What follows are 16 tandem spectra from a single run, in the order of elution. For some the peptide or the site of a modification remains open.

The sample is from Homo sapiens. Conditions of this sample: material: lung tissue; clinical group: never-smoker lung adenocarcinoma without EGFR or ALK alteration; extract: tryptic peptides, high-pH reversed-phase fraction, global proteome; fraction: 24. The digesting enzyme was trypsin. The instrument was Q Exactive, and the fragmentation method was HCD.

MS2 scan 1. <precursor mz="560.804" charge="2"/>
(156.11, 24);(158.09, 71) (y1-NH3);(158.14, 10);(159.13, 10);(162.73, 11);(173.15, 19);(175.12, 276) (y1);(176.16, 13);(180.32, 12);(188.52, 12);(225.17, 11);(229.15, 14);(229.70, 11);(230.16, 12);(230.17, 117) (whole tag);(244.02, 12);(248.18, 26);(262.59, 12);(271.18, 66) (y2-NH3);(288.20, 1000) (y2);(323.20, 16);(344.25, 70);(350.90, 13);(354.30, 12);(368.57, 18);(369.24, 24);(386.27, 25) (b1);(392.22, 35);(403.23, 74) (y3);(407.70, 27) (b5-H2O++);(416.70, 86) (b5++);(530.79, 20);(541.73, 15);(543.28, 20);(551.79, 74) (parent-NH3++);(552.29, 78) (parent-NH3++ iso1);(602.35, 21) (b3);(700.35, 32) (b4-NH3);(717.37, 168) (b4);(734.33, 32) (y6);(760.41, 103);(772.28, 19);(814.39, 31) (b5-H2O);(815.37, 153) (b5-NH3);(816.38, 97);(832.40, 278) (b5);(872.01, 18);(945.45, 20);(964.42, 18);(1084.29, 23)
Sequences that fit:
  (+229.16)-RSEDDLR at M+1 (confidence 98%)
Monoisotopic mass: 1118.5883 Da | Precursor neutral mass: 1119.593 Da (M+1 peak)

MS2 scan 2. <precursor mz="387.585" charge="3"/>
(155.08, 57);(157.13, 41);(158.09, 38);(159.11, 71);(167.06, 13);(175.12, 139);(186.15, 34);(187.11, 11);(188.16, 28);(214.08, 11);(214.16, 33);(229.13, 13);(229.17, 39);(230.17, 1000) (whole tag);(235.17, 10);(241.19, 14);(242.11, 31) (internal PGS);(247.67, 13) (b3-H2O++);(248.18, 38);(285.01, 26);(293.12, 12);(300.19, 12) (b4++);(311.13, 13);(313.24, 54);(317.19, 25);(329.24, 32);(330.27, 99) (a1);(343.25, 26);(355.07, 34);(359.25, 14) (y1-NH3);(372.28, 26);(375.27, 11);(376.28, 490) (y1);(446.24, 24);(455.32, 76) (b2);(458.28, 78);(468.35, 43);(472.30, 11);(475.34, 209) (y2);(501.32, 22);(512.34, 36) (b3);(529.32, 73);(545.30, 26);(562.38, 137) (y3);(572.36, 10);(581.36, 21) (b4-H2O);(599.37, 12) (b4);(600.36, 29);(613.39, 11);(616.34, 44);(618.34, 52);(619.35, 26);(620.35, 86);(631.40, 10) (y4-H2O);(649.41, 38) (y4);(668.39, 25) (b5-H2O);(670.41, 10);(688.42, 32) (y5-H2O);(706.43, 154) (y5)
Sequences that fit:
  K(+229.16)PGSSVK(+229.16) (confidence 85%)
Monoisotopic mass: 1159.7331 Da | Precursor neutral mass: 1159.733 Da

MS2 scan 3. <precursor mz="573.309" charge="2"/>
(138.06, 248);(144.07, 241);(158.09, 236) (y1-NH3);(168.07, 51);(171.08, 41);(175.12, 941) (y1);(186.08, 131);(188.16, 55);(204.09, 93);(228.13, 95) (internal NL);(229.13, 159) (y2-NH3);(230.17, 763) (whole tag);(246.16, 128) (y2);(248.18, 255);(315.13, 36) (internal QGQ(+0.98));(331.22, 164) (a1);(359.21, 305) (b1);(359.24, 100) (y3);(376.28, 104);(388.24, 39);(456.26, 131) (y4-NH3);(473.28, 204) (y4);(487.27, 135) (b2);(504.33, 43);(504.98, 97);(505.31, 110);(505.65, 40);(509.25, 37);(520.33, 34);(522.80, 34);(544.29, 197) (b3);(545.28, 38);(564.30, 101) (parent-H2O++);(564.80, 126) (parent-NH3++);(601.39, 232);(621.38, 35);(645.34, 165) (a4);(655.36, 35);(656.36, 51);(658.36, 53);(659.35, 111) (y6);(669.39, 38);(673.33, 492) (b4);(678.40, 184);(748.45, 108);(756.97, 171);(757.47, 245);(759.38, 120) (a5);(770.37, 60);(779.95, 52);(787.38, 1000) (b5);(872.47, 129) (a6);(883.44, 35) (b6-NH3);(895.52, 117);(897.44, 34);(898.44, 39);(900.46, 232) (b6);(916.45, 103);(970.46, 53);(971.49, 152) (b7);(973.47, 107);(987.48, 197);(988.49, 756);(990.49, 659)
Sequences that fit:
  (+229.16)-EQGQ(+0.98)NLAR (confidence 98%)
Monoisotopic mass: 1144.6039 Da | Precursor neutral mass: 1144.603 Da

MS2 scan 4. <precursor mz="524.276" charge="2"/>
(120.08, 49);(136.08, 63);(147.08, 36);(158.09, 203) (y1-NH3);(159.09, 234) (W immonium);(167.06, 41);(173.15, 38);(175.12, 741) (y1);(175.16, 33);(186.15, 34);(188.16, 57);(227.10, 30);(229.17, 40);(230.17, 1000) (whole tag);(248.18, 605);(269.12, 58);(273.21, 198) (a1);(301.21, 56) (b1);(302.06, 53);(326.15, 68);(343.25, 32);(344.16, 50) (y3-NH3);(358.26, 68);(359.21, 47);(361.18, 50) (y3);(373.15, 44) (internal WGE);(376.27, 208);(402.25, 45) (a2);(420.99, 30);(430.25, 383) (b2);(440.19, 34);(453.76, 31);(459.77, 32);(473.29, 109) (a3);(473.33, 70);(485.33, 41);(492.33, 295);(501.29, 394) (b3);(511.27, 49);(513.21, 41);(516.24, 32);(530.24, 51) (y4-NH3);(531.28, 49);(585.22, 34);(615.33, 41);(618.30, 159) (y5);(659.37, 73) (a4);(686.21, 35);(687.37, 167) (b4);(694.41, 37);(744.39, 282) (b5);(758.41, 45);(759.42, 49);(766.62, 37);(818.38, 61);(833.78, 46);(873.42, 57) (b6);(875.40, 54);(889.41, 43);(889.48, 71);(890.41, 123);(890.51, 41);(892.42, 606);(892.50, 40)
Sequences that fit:
  (+229.16)-AQ(+0.98)AWGER (confidence 99%)
Monoisotopic mass: 1046.5348 Da | Precursor neutral mass: 1046.537 Da

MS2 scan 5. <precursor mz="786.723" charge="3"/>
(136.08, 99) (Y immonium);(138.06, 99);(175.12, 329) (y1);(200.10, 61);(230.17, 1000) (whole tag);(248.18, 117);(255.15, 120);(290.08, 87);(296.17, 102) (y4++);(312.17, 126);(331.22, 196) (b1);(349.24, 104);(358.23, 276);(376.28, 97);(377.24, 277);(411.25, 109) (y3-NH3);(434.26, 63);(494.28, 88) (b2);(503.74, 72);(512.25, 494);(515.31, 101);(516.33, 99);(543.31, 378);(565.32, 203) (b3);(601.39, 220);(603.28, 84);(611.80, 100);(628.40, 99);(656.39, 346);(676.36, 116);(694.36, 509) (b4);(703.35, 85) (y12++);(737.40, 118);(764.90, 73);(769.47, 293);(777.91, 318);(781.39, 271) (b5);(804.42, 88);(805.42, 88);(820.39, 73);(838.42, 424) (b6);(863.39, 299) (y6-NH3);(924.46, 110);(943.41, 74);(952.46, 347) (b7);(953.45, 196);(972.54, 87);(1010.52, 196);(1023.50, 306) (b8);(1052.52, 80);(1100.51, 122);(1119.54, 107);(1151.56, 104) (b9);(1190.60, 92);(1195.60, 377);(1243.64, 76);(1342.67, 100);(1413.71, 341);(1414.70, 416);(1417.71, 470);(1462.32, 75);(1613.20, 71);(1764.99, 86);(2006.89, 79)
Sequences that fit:
  (+229.16)-TYAESGNAQAAAIC(+57.02)EYPRR at M+1 (confidence 98%)
Monoisotopic mass: 2356.1433 Da | Precursor neutral mass: 2357.147 Da (M+1 peak)

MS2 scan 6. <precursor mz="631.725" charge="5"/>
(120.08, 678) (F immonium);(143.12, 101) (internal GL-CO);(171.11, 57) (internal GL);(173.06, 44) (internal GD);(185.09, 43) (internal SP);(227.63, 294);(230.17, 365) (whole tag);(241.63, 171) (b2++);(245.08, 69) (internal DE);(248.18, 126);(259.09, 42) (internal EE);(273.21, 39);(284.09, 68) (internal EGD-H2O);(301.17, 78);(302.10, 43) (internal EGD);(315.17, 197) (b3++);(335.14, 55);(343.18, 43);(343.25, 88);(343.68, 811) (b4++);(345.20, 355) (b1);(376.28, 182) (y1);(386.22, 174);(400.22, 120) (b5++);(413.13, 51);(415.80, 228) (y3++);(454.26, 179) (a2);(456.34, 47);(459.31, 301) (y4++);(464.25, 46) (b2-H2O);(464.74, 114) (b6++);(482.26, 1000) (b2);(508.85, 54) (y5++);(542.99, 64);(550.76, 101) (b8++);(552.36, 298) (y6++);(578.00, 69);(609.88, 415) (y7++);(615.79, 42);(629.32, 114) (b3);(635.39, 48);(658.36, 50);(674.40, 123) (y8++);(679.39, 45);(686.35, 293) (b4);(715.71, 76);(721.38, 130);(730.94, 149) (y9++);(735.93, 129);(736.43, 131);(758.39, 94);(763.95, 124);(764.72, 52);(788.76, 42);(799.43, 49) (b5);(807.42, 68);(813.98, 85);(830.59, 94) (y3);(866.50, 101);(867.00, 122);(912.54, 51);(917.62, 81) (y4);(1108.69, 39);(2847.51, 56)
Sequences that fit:
  (+229.16)-DHFGLEGDEESTM(+15.99)LEDSVSPK(+229.16)K(+229.16) at M+1 (confidence 99%)
Monoisotopic mass: 3152.5792 Da | Precursor neutral mass: 3153.589 Da (M+1 peak)

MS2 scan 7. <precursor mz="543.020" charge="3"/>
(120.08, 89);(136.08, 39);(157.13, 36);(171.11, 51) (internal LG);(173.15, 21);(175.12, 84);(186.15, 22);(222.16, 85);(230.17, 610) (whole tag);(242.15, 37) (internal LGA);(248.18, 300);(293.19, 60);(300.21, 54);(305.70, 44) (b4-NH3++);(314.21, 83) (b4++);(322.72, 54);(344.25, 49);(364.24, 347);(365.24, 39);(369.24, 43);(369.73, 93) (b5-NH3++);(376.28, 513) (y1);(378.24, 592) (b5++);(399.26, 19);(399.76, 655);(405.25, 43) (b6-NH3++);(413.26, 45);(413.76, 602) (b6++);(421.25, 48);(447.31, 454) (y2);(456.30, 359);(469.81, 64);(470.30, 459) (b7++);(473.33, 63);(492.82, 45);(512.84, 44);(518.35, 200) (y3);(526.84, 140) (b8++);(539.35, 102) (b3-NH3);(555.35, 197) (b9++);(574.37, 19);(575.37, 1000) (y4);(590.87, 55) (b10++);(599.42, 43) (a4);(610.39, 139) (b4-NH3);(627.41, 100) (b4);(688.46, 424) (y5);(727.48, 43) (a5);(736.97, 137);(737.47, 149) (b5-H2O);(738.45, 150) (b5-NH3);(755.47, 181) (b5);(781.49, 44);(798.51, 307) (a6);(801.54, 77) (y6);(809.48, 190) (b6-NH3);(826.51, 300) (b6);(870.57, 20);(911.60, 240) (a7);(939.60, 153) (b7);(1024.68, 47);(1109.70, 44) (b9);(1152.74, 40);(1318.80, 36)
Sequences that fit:
  (+229.16)-RLGAQALLGAAK(+229.16) (confidence 99%)
Monoisotopic mass: 1626.0347 Da | Precursor neutral mass: 1626.038 Da

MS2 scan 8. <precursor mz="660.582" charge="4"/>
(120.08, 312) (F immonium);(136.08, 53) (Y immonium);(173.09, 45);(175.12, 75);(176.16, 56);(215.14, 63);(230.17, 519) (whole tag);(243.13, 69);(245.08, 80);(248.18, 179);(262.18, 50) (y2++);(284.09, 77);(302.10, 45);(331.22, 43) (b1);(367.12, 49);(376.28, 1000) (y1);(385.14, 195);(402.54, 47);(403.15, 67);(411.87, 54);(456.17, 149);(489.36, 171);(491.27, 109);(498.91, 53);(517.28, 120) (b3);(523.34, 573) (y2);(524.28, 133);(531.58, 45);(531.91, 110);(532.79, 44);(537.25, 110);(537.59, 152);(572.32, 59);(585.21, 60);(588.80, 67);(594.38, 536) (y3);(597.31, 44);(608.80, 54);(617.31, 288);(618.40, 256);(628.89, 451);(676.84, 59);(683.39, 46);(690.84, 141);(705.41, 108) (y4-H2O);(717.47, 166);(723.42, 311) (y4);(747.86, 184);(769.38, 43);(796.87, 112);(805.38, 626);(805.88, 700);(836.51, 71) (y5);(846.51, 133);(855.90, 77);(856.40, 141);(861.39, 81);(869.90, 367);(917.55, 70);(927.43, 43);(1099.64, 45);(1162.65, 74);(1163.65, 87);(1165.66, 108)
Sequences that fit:
  (+229.16)-TADRQYM(+15.99)EGFNDELEAFK(+229.16) at M+1 (confidence 75%)
Precursor neutral mass: 2638.299 Da (M+1 peak)

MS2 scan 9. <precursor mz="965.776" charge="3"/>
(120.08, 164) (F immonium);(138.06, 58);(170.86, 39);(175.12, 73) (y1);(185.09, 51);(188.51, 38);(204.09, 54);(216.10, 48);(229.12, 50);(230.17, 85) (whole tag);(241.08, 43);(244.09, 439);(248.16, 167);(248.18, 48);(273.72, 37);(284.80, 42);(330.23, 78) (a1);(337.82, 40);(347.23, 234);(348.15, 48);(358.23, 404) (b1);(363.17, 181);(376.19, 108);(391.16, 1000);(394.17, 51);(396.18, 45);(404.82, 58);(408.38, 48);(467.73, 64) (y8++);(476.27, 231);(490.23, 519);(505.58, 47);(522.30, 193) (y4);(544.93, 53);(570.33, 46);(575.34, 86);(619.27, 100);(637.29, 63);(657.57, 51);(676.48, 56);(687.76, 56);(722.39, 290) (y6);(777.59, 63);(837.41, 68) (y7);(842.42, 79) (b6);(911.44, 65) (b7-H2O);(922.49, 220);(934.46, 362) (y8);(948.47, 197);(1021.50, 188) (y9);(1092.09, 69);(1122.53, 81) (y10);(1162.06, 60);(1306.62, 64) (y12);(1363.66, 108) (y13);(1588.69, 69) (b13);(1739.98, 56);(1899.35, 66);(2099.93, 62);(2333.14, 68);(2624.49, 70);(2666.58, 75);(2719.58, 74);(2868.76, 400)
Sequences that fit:
  (+229.16)-QPNEGSSSQEEEGPSTSPDAESLFR at M+1 (confidence 90%)
Monoisotopic mass: 2893.3053 Da | Precursor neutral mass: 2894.306 Da (M+1 peak)

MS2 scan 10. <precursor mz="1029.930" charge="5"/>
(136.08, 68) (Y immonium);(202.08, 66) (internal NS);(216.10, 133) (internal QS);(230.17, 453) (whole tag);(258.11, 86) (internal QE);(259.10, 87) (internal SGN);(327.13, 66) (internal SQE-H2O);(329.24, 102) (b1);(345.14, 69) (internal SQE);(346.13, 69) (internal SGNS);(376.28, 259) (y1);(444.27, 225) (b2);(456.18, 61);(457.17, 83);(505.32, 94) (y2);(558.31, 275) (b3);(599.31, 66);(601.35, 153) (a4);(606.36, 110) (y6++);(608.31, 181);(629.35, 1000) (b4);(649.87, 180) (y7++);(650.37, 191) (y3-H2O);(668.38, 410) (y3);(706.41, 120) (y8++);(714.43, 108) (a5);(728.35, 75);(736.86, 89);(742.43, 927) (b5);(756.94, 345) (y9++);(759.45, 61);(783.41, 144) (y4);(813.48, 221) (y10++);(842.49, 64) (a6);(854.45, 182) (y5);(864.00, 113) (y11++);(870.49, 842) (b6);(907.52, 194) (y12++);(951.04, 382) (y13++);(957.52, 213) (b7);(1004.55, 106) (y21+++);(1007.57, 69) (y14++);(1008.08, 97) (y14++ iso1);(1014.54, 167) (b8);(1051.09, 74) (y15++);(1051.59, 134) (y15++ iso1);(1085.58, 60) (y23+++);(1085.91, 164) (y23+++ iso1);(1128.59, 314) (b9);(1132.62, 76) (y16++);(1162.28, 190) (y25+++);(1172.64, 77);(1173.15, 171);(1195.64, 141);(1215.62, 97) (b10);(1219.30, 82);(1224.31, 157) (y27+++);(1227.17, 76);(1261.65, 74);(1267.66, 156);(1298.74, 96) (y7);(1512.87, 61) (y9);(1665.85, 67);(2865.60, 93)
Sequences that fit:
  (+229.16)-VDNALQSGNSQESVTEQDSK(+229.16)DSTYSLSSTLTLSK(+229.16)ADYEK(+229.16) at M+3 (confidence 85%)
  (+229.16)-VDNALQSGNSQESVTEQ(+0.98)DSK(+229.16)DSTYSLSSTLTLSK(+229.16)ADYEK(+229.16) at M+2 (confidence 15%)
Monoisotopic mass: 5141.6187 Da | Precursor neutral mass: 5144.614 Da (M+3 peak)

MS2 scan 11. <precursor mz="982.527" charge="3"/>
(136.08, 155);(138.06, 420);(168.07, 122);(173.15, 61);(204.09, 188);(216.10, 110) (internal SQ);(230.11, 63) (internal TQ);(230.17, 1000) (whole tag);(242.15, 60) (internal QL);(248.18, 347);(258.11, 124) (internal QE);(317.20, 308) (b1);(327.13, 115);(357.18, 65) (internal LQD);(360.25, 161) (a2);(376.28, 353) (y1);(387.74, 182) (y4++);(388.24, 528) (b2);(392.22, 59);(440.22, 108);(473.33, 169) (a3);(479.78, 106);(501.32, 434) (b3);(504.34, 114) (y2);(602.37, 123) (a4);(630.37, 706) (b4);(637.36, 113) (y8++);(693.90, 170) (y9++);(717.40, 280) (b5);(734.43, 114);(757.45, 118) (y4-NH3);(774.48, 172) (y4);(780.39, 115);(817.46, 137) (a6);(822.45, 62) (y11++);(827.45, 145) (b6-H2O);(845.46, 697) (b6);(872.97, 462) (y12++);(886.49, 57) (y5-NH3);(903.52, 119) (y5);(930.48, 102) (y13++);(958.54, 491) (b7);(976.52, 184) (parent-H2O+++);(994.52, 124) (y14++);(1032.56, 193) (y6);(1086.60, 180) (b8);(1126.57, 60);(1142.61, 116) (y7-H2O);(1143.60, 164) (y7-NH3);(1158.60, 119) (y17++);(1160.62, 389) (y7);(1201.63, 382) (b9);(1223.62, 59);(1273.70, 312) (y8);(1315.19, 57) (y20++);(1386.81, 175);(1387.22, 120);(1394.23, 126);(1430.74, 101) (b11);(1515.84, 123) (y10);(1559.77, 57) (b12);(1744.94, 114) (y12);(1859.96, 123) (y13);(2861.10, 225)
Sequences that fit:
  (+229.16)-SALESQLQDTQELLQEENRQK(+229.16) (confidence 99%)
Monoisotopic mass: 2944.5507 Da | Precursor neutral mass: 2944.559 Da

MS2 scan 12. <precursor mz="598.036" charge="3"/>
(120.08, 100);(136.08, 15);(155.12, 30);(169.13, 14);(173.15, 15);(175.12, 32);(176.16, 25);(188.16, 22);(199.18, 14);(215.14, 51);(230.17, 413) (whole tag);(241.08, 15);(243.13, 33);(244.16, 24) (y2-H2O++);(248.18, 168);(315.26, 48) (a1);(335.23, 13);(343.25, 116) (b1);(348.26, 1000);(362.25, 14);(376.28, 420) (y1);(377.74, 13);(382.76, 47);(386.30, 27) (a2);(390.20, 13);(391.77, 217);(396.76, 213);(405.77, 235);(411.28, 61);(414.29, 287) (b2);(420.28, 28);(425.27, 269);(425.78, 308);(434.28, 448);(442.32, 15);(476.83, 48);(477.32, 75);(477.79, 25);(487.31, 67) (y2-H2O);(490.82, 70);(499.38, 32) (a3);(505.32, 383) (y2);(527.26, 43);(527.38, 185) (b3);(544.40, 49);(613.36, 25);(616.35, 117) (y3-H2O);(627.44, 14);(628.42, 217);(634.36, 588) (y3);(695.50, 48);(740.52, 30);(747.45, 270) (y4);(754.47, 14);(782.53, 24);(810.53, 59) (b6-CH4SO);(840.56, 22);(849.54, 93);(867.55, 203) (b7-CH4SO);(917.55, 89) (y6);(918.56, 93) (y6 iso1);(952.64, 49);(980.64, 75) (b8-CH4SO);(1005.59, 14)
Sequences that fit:
  (+229.16)-LALM(+15.99)LSGLIEEK(+229.16) at M+1 (confidence 90%)
Monoisotopic mass: 1790.0629 Da | Precursor neutral mass: 1791.086 Da (M+1 peak)

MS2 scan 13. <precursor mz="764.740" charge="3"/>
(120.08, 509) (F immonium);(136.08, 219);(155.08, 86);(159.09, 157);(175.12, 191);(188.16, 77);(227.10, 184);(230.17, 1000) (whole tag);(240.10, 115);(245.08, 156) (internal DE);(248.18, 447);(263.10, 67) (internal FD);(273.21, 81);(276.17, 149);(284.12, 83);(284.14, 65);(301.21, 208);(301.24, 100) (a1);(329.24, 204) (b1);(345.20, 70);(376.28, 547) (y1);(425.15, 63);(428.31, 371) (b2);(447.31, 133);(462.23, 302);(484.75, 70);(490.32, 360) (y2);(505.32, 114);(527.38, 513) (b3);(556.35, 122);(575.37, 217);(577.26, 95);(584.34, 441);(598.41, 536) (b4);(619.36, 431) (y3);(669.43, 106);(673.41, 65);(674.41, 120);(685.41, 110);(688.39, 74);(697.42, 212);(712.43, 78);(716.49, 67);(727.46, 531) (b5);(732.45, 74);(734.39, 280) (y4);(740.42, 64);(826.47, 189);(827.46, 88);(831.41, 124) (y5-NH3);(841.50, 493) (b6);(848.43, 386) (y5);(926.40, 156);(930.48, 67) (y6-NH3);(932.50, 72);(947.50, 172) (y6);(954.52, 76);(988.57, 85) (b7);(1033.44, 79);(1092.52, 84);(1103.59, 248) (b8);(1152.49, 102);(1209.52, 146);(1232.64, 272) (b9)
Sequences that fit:
  (+229.16)-VVVAENFDEIVNN(+0.98)ENK(+229.16) (confidence 99%)
Monoisotopic mass: 2291.2051 Da | Precursor neutral mass: 2291.198 Da

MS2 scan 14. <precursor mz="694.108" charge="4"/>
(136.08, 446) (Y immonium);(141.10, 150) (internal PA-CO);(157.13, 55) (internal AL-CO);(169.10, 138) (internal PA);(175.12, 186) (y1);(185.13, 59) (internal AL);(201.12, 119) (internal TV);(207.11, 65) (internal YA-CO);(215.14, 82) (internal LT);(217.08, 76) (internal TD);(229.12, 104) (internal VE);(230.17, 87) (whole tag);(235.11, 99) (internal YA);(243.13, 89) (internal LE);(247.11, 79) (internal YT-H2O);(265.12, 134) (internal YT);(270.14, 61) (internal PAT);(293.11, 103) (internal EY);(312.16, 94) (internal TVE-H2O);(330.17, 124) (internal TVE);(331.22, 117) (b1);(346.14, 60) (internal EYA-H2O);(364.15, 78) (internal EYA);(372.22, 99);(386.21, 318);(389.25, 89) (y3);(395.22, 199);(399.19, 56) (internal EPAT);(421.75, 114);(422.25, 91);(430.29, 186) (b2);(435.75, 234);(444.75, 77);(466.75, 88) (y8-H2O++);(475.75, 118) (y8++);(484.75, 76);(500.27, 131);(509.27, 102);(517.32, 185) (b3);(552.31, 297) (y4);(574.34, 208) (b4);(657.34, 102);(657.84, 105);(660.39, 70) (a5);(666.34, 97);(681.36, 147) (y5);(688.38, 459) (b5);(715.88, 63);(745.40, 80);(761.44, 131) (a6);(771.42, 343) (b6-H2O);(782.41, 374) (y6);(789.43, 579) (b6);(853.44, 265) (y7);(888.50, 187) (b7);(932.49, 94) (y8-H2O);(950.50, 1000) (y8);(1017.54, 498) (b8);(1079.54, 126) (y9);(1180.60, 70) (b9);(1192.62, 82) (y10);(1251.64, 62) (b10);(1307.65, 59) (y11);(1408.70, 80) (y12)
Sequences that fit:
  (+229.16)-TVSGNTVEYALTDLEPATEYTLR at M+1 (confidence 99%)
Monoisotopic mass: 2771.4068 Da | Precursor neutral mass: 2772.403 Da (M+1 peak)

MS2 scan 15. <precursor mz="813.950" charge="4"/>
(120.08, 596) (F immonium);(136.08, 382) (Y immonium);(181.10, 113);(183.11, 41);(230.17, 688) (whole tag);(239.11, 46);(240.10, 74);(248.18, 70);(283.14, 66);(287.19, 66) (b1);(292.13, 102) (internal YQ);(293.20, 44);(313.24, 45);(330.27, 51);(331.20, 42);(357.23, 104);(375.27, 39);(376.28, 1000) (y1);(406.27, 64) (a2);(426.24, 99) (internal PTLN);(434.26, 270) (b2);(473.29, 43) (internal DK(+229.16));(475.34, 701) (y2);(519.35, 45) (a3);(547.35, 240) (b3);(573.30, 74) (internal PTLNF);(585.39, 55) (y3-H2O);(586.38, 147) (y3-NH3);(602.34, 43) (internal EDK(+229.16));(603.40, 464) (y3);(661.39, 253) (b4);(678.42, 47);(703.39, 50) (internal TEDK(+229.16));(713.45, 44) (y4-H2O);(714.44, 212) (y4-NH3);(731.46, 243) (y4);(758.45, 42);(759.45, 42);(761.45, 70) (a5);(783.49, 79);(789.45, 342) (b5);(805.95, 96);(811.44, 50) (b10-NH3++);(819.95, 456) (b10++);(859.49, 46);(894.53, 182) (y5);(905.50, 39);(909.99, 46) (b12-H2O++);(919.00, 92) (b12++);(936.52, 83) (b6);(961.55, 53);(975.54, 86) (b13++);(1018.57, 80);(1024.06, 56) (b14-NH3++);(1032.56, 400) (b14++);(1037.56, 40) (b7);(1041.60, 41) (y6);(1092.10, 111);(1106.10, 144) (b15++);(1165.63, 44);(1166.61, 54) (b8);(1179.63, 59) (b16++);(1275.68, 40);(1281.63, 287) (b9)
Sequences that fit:
  (+229.16)-GFLNQFTEDK(+229.16)PTLNFFYQQVK(+229.16) at M+1 (confidence 99%)
Monoisotopic mass: 3250.7635 Da | Precursor neutral mass: 3251.771 Da (M+1 peak)

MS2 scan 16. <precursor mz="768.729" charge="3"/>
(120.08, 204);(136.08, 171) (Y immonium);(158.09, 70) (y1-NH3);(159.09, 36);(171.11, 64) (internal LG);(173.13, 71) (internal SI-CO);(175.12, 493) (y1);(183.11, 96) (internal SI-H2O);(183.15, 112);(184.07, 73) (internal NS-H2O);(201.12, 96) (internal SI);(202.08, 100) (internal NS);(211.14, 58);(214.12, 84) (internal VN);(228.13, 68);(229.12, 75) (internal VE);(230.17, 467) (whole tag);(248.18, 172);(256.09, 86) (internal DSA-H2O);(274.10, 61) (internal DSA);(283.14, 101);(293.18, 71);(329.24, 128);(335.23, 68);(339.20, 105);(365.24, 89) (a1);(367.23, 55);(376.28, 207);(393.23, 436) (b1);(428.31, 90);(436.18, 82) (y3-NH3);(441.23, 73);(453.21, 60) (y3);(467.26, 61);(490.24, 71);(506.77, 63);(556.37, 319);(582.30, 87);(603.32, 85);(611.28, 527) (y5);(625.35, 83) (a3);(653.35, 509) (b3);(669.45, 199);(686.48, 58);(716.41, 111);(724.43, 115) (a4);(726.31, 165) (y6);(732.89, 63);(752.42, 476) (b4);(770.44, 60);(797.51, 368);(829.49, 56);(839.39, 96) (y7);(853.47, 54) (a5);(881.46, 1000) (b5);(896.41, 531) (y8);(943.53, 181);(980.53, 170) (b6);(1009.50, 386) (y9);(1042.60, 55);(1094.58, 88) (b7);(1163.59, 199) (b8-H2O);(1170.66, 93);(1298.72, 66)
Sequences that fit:
  (+229.16)-YPYVEVNSILGIDSAYDR at M+1 (confidence 99%)
Monoisotopic mass: 2302.1684 Da | Precursor neutral mass: 2303.165 Da (M+1 peak)